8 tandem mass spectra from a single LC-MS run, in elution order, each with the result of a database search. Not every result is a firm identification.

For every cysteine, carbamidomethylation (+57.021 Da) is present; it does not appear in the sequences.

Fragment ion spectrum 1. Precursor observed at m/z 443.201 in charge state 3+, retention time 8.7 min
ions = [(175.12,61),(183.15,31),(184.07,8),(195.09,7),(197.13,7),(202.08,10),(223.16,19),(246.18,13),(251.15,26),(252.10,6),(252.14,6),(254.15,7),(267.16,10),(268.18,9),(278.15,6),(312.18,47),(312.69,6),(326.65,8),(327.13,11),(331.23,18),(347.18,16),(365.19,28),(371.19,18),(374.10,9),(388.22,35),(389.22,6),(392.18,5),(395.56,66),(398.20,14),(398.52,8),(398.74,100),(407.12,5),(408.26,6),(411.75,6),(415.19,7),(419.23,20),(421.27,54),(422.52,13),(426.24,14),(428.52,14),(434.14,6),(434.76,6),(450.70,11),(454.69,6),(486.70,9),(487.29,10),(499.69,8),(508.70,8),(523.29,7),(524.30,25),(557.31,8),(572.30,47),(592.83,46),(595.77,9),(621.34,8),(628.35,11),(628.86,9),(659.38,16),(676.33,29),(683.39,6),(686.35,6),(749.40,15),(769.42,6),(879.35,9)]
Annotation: no assignments
Peptide: no peptide assigned

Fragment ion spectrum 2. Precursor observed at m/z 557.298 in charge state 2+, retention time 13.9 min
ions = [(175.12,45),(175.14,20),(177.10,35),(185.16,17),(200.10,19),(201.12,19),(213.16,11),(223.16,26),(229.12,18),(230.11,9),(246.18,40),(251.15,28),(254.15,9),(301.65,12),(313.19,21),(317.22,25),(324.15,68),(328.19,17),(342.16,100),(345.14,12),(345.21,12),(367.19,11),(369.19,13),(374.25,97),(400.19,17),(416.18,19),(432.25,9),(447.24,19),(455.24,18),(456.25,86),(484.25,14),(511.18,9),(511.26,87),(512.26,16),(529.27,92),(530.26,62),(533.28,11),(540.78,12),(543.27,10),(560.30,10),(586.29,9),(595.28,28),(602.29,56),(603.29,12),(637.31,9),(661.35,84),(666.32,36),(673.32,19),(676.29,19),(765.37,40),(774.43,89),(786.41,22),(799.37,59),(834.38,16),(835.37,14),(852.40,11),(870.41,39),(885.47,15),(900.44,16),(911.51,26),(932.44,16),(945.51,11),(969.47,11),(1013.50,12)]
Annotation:
mz,ion
175.12,y(1) +R
602.29,y(6)
301.65,y(6)²⁺
673.32,y(7) +A
786.41,y(8) +L
885.47,y(9) +V
229.12,b(2) +EV
328.19,b(3) +V
201.12,a(2)
Peptide: EVVLAPGASDR
Estimated confidence: 85%
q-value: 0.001
Looks chimeric with: GFHLTQDAVK, charge 2, m/z 558.30; its peaks: y(2) 246.18, y(3) 317.22, b(3) 342.16, y(4) 432.25, b(4) 455.24, y(5) 560.30, y(6) 661.35, y(7) 774.43, b(7) 799.37, b(8) 870.41, b(9) 969.47

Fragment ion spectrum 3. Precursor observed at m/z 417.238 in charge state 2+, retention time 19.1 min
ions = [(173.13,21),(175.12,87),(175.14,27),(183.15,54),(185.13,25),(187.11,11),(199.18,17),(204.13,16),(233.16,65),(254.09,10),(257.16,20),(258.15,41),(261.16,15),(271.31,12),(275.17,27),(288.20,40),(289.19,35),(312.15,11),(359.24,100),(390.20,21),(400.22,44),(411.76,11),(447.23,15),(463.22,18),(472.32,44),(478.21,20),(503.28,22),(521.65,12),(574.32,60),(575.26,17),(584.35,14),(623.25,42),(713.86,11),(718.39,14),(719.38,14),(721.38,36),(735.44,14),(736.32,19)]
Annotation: no assignments
Peptide: none found

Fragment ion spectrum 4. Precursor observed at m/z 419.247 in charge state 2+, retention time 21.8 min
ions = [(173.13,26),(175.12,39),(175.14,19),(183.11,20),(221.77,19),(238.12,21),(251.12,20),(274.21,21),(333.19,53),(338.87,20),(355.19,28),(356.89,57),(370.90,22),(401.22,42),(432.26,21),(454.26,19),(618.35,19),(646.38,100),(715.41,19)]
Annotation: no assignments
Peptide: unidentified

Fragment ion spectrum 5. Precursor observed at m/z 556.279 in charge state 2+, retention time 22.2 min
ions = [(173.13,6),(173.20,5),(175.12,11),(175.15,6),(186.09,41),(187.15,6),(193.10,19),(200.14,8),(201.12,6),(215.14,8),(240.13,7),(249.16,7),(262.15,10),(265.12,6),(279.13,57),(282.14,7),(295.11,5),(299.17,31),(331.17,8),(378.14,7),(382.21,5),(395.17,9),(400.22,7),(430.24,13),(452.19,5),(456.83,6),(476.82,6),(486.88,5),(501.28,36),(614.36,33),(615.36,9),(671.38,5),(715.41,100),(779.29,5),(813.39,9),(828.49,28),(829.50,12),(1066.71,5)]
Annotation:
mz,ion
175.12,y(1) +R
262.15,y(2) +S
813.39,y(7)
186.09,b(2) +NA
299.17,b(3) +I
400.22,b(4) +T
331.17,y(3)-H3PO4
430.24,y(4)-H3PO4
501.28,y(5)-H3PO4
614.36,y(6)-H3PO4
715.41,y(7)-H3PO4
828.49,y(8)-H3PO4
282.14,b(3)-NH3
382.21,b(4)-H2O
187.15,int. IT-CO
215.14,int. IT
Peptide: NAITIAVS[+79.9663]SR
Estimated confidence: 85%
Other contenders: NAITIAVSS[+79.9663]R, 15%
These differ only in where the modification sits.
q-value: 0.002
Source protein: 5'-nucleotidase, cytosolic IB (NT5C1B, M3YQF0)

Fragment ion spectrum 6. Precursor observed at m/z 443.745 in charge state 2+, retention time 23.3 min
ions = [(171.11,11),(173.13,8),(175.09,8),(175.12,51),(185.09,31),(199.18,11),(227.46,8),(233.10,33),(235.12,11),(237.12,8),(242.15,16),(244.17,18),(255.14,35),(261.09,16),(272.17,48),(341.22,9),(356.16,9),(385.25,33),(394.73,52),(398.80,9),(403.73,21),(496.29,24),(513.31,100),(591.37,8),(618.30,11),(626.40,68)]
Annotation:
mz,ion
175.12,y(1) +R
272.17,y(2) +P
513.31,y(4) +IQ
626.40,y(5) +L
261.09,b(2) +ME
255.14,y(2)-NH3
496.29,y(4)-NH3
233.10,a(2)
242.15,int. IQ
Peptide: MELIQPR
Estimated confidence: 55%
Other contenders: MELQIPR, 5%
These differ by one swap of neighbours.

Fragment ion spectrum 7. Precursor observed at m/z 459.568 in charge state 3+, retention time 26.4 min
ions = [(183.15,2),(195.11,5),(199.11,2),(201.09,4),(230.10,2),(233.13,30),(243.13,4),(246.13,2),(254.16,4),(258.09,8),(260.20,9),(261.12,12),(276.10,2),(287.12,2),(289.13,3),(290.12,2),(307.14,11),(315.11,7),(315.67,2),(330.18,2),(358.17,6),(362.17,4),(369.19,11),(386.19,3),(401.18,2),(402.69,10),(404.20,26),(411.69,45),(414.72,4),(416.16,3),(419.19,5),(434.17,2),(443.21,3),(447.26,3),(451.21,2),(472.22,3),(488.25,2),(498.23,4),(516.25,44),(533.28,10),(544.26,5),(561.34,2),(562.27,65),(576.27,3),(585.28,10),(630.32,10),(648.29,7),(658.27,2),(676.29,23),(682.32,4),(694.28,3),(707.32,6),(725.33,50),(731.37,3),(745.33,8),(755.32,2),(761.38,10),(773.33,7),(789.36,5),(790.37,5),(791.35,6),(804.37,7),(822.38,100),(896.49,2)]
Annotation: no assignments
Peptide: no confident match

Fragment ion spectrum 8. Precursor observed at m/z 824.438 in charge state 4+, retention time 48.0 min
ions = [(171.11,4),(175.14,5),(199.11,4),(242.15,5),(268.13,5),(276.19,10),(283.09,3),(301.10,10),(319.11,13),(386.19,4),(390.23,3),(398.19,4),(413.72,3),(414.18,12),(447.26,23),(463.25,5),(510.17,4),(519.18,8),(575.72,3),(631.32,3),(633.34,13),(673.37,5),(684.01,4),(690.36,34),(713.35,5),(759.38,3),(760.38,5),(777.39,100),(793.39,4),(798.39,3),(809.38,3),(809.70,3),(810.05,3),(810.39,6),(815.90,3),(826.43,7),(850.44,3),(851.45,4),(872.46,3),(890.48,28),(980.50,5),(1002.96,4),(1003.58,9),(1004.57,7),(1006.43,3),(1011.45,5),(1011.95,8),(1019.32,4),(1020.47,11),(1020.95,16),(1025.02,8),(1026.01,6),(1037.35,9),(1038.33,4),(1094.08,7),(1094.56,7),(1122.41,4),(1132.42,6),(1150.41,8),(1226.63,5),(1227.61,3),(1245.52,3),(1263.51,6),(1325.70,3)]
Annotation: no assignments
Peptide: none found

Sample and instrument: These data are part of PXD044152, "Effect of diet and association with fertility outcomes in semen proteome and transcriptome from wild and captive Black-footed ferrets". The material is from Mustela nigripes. Semen from wild and captive black-footed ferrets kept on different diets (wild prairie dog diet, control horsemeat diet, vitamin E supplemented diet, carcass diet) was profiled by proteomics and transcriptomics to explore links between diet, captivity and fertility. For proteomics, semen from animals of the same diet group was pooled because protein amounts were small. Sample details: material: semen (pooled by diet group); method: C18 nanoLC 60 min, Orbitrap Exploris 480, data-dependent acquisition. For digestion, trypsin was used.